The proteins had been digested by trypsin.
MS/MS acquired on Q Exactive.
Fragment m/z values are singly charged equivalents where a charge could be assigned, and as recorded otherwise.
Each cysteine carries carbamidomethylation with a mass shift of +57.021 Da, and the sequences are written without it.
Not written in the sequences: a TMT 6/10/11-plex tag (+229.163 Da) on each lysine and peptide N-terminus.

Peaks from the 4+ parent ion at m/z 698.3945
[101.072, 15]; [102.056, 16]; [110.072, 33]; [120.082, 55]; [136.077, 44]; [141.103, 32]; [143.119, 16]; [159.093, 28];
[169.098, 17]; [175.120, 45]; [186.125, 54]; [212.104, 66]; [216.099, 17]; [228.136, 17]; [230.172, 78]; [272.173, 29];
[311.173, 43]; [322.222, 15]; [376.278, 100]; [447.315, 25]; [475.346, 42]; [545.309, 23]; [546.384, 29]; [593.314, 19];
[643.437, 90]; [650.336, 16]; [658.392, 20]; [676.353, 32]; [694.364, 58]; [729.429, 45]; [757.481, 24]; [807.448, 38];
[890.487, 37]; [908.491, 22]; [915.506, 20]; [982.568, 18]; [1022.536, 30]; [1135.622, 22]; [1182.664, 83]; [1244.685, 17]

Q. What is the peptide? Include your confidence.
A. DFTTITNLASVPNVMSINPAVK
Certainty: high

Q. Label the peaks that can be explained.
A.
ion	m/z
y(1)	376.278
y(2)	475.346
y(3)	546.384
y(4)	643.437
y(4) 2+	322.222
y(5)	757.481
b(3)	593.314
b(4)	694.364
b(5)	807.448
b(6)	908.491
b(7)	1022.536
b(8)	1135.622
b(4)-H2O	676.353
b(6)-H2O	890.487
int PA-CO	141.103
int PA	169.098
int PN	212.104
int TN	216.099
int NL	228.136
int VPN	311.173
imm. F	120.082
tag ion	230.172

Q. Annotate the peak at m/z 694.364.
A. At m/z 694.364: b(4), corresponding to the first 4 residues (DFTT), charge 1+.

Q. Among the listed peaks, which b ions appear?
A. b3, b4, b5, b6, b7 and b8.

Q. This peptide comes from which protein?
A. Probable extra-cytoplasmic solute receptor (H16_A1110, Q0KCM0), residues 119 to 140.